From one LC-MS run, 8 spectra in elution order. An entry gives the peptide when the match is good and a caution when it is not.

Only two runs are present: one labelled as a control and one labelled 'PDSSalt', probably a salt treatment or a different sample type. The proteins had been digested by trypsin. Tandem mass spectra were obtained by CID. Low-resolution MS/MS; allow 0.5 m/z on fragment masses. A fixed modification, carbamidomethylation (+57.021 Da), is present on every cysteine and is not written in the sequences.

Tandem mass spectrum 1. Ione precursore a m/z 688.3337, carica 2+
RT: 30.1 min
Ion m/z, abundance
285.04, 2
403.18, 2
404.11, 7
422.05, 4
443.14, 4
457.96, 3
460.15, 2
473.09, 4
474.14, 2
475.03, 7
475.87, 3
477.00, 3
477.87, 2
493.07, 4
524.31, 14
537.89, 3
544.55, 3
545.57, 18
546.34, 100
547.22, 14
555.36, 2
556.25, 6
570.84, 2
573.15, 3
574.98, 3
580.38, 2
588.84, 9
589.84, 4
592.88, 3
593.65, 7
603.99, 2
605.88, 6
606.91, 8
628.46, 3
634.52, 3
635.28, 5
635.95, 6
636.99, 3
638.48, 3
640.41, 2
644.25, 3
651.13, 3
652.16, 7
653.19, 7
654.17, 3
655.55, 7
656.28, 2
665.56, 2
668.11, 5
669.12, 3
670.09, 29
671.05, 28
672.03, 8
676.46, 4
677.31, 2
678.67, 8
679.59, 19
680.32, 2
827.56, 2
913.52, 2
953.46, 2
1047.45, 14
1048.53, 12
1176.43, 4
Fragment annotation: 1047.45 = y10, 1176.43 = y11 +E, 588.84 = y11++, 524.31 = b5, 678.67 = parent-H2O++
Peptide call: VVEPVMDNGGTEK as its M+1 isotope [65%]

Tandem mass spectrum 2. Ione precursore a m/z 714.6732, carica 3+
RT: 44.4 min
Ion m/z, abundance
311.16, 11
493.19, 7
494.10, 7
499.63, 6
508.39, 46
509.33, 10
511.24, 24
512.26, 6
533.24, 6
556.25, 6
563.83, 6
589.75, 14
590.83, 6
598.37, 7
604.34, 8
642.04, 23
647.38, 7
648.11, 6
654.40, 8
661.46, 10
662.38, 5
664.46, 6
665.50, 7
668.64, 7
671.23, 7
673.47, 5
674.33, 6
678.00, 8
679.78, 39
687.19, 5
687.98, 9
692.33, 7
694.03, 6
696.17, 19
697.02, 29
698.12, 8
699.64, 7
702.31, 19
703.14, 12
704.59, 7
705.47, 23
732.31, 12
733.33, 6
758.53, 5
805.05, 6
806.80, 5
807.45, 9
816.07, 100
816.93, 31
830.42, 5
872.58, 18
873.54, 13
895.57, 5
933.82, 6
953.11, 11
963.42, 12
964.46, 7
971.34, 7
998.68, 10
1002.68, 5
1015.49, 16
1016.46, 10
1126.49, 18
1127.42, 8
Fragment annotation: 533.24 = y4, 604.34 = y5 +A, 732.31 = y6 +Q, 1015.49 = y9 +PSV, 508.39 = y9++, 589.75 = y10++ +Y, 654.40 = y11++ +E, 816.07 = y14++ +PPE, 511.24 = b5, 963.42 = b9, 1126.49 = b10 +Y, 563.83 = b10++, 805.05 = b15++, 493.19 = b5-H2O, 705.47 = b13++ or b7, 512.26 = b5 isotope, 733.33 = y6 isotope, 964.46 = b9 isotope, 1016.46 = y9 isotope, 1127.42 = b10 isotope
Peptide call: EAPVNPPEEYPSVQAEQEK as its M+1 isotope [99%]
Bond coverage: 7 of 18

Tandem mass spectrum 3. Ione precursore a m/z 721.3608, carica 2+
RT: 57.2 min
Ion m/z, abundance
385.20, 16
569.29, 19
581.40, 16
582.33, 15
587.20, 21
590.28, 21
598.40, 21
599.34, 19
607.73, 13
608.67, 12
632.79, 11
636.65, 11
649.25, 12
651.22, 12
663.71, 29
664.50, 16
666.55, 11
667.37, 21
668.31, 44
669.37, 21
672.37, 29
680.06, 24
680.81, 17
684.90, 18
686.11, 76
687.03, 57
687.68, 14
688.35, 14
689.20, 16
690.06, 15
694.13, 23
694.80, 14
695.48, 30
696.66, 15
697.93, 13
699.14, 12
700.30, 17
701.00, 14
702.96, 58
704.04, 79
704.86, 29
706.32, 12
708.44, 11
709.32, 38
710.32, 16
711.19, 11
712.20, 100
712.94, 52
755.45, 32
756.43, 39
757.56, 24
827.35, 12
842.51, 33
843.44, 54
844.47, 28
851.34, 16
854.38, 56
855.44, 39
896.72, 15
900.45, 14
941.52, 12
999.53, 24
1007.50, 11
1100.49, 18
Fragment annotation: 700.30 = y6, 854.38 = y8 +PG, 587.20 = b5, 569.29 = b5-H2O, 712.20 = parent-H2O++, 855.44 = y8 isotope
Peptide call: GWLTEPGPDAELR as its M+1 isotope [55%]

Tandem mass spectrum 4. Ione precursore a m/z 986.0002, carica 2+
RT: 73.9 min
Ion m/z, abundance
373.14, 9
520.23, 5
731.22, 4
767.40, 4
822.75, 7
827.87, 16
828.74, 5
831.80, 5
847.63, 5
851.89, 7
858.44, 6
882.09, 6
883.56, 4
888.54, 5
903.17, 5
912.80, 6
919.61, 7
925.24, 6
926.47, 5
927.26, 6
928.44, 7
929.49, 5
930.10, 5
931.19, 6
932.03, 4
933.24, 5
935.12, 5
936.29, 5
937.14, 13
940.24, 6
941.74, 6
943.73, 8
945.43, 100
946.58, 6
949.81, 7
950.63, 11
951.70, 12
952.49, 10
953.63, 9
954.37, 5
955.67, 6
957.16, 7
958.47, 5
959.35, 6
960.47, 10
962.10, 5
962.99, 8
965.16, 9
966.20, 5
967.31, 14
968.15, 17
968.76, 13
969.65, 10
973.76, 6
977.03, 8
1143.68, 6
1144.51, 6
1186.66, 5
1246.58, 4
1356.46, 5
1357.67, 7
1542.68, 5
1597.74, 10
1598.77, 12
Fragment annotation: 373.14 = y3 +PEK, 520.23 = y4 +F, 1143.68 = y9, 1356.46 = y12 +GGV, 827.87 = y15++ +INA, 935.12 = y17++ +TL, 1597.74 = b15, 1598.77 = b15 isotope
Peptide call: TTLINAGGVFEM[Oxidation]TVFPEK as its M+1 isotope [30%]

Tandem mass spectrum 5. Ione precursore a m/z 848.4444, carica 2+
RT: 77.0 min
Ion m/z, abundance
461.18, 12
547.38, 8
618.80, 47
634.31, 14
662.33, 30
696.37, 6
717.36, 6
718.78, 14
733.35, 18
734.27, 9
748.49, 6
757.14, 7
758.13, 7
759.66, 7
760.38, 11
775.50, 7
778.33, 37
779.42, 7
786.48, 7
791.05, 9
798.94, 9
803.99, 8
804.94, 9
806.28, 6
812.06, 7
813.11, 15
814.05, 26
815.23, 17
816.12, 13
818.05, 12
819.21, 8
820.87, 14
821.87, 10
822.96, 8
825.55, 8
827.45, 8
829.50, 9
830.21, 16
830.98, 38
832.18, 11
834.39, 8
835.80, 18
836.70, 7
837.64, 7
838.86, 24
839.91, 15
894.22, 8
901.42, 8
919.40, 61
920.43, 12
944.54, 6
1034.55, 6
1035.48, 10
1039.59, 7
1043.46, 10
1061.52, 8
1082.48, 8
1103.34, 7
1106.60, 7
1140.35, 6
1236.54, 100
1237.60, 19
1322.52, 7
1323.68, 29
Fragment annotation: 547.38 = y5, 634.31 = y6 +S, 733.35 = y7 +V, 1034.55 = y10 +STI, 748.49 = b7, 1061.52 = b10 +TIV, 829.50 = y8-NH3, 944.54 = b9-H2O, 1043.46 = b10-H2O, 838.86 = parent-H2O++, 734.27 = y7 isotope
Peptide call: EAEFLASTIVSSLAEK as its M+1 isotope [45%]

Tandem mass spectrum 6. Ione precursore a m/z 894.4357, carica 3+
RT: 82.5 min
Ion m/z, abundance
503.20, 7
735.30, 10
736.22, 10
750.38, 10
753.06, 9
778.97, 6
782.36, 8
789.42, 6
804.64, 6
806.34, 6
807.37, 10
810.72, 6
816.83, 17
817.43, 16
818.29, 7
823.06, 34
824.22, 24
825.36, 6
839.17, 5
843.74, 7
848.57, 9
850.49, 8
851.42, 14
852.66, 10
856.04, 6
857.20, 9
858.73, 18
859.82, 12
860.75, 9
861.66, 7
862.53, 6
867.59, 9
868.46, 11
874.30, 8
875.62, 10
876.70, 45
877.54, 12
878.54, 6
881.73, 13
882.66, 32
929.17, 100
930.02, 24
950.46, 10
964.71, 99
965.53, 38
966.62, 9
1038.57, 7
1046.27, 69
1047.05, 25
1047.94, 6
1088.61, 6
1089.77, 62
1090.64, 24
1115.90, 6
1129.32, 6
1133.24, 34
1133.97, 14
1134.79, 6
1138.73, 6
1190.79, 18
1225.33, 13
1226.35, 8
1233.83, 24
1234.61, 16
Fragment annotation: 782.36 = y6, 929.17 = y16++, 964.71 = y17++ +A, 1046.27 = y18++ +Y, 1089.77 = y19++ +S, 1133.24 = y20++ +S, 1233.83 = y22++ +SN, 823.06 = y22+++, 503.20 = b5, 735.30 = b7-H2O, 736.22 = b7-NH3, 806.34 = b8-H2O
Peptide call: DVSNSSYAPEYDIAGITDPFLHIR as its M+1 isotope [90%]
Bond coverage: 7 of 23

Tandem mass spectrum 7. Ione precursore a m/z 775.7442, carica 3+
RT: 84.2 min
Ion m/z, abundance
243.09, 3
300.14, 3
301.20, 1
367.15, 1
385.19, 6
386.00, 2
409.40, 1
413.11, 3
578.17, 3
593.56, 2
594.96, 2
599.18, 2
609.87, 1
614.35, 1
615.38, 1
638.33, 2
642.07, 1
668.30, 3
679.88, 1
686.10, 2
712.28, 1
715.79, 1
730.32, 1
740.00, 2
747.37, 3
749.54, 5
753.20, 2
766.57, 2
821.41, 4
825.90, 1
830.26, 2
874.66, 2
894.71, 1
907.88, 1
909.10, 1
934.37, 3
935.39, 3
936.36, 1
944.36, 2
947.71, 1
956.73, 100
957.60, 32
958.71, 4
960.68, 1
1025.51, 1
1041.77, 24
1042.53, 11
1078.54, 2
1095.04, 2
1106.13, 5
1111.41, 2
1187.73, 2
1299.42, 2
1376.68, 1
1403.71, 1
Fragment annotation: 1299.42 = y11, 1041.77 = y19++, 1106.13 = y20++ +E, 243.09 = b2 +LE, 300.14 = b3 +G, 1025.51 = b10, 385.19 = a4, 638.33 = a7, 956.73 = y17++ or b18++
Peptide call: LEGIPGVLFVLPDSYVDPEHK as its M+1 isotope [90%]
Bond coverage: 4 of 20

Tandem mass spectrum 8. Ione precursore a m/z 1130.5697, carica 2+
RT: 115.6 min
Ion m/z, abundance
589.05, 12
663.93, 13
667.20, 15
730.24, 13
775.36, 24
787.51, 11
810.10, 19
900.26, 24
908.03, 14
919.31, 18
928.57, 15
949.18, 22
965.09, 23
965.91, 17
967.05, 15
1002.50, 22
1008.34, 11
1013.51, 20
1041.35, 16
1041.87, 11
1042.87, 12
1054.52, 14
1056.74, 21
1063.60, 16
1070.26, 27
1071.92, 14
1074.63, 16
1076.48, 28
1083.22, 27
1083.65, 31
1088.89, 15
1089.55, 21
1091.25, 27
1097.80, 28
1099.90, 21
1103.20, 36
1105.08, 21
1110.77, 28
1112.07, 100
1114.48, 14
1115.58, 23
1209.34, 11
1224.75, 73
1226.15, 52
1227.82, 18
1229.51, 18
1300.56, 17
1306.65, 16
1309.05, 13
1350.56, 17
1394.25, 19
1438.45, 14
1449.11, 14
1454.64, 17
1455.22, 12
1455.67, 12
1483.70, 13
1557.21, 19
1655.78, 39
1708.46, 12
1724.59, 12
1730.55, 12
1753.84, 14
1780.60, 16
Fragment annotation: 1454.64 = y12, 1753.84 = y15 +LSV, 787.51 = b8-H2O, 1074.63 = b11-H2O, 1350.56 = b13-H2O
Peptide call: DFSGVLSVLSSEFNIENFVR as its M+1 isotope [45%]